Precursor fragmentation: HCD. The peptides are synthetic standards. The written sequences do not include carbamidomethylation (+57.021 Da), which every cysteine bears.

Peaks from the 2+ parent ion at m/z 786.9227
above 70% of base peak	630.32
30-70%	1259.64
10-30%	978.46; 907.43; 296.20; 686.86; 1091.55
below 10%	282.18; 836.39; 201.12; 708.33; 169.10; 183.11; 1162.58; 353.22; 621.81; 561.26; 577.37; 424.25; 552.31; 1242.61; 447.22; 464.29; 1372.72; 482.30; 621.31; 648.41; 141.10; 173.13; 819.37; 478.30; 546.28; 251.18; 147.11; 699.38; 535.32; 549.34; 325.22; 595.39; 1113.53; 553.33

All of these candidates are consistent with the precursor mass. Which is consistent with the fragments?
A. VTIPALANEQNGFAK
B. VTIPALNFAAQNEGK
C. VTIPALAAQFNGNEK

C

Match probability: 99%
Fragment annotation:
| m/z | ion |
|---|---|
| 147.11 | y(1)+ |
| 447.22 | y(4)+ |
| 561.26 | y(5)+ |
| 708.33 | y(6)+ |
| 836.39 | y(7)+ |
| 907.43 | y(8)+ |
| 978.46 | y(9)+ |
| 1091.55 | y(10)+ |
| 546.28 | y(10)++ |
| 1162.58 | y(11)+ |
| 1259.64 | y(12)+ |
| 630.32 | y(12)++ |
| 1372.72 | y(13)+ |
| 686.86 | y(13)++ |
| 201.12 | b(2)+ |
| 482.30 | b(5)+ |
| 595.39 | b(6)+ |
| 819.37 | y(7)-NH3+ |
| 1242.61 | y(12)-NH3+ |
| 621.31 | y(12)-H2O++ |
| 621.81 | y(12)-NH3++ |
| 183.11 | b(2)-H2O+ |
| 296.20 | b(3)-H2O+ |
| 464.29 | b(5)-H2O+ |
| 577.37 | b(6)-H2O+ |
| 648.41 | b(7)-H2O+ |
| 173.13 | a(2)+ |
| 141.10 | int(PA-CO) |
| 169.10 | int(PA) |
| 282.18 | int(IPA) |
| 353.22 | int(PALA) |
| 424.25 | int(PALAA) |
| 552.31 | int(PALAAQ) |